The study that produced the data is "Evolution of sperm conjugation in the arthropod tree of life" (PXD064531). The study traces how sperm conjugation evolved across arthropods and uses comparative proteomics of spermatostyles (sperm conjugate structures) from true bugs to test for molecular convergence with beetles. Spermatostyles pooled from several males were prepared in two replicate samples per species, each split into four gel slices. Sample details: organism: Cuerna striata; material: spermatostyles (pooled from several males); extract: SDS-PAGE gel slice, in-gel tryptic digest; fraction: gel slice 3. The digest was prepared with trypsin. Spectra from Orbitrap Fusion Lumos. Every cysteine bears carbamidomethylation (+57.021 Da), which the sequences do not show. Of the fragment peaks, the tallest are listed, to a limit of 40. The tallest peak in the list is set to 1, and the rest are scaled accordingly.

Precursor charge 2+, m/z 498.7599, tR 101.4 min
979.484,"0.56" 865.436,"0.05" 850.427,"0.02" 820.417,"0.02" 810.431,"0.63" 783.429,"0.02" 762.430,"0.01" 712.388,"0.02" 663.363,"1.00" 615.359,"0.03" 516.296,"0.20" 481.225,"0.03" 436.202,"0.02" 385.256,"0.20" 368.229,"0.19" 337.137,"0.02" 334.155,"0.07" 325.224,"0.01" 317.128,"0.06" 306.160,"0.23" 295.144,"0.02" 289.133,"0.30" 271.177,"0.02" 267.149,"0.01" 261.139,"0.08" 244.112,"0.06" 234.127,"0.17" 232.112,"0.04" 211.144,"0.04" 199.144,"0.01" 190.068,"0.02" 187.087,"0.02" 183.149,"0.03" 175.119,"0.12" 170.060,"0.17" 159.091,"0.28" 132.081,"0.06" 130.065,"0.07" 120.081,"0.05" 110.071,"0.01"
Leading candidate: WFFMPLR
Posterior probability: 0.99
Elemental formula: C51H69N11O8S | Mass error: +0.1 ppm
Peak identities:
y1 175.119
y3 385.256
y4 516.296
y5 663.363
y6 810.431
b2 334.155
b3 481.225
y2-NH3 271.177
y3-NH3 368.229
a2 306.160
int(PL-CO) 183.149
int(PL) 211.144
int(FF-CO) 267.149
int(FF) 295.144
imm F 120.081
imm W 159.091